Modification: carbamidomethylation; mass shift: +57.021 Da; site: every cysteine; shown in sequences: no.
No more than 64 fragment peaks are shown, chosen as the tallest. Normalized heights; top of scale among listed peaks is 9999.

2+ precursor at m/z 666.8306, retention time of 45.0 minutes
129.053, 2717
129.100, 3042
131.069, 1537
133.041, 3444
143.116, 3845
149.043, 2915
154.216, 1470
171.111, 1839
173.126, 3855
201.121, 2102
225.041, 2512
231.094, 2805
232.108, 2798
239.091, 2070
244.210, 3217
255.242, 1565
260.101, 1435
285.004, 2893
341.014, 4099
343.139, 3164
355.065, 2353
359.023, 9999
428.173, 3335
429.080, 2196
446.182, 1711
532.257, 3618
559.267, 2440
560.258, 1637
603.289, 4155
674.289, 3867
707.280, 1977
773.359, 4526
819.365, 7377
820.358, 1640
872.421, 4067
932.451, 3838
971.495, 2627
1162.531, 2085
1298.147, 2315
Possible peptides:
1. AVTELSEAGNWR, 90%
Molecular formula: C57H89N17O20
Monoisotopic mass: 1331.6470 Da
Cleavages seen: 5 of 11
Fragment assignments:
y4	532.257
y5	603.289
y7	819.365
y8	932.451
y10	1162.531
b2	171.111
a2	143.116

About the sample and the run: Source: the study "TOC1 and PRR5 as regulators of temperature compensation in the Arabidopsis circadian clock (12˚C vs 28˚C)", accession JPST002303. Organism(s): Arabidopsis thaliana. Proteolysis: trypsin. The measurements used Orbitrap Exploris 480 as the mass spectrometer and HCD for fragmentation.